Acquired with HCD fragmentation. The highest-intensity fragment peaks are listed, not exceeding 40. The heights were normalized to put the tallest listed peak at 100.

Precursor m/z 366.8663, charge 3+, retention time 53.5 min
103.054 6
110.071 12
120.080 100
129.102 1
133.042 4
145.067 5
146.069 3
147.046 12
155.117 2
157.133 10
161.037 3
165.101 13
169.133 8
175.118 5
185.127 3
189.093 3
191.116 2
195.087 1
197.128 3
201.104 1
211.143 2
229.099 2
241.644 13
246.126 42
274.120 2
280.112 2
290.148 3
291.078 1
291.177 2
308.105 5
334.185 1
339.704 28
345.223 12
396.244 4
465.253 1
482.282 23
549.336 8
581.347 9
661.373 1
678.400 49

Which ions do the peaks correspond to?
m/z 175.12: y1
m/z 345.22: y3
m/z 482.28: y4
m/z 241.64: y4²⁺
m/z 581.35: y5
m/z 291.18: y5²⁺
m/z 678.40: y6
m/z 339.70: y6²⁺
m/z 396.24: y7²⁺
m/z 308.11: b2
m/z 465.25: y4-NH3
m/z 661.37: y6-NH3
m/z 280.11: a2
m/z 169.13: internal PV-CO
m/z 195.09: internal HG
m/z 197.13: internal PV
m/z 211.14: internal IP
m/z 246.13: internal C(cam)I-CO
m/z 274.12: internal C(cam)I
m/z 334.19: internal PVH
m/z 110.07: imm. H
m/z 120.08: imm. F
m/z 133.04: imm. C(cam)

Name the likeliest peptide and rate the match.
FC(cam)IPVHGIR
Confidence: 0.99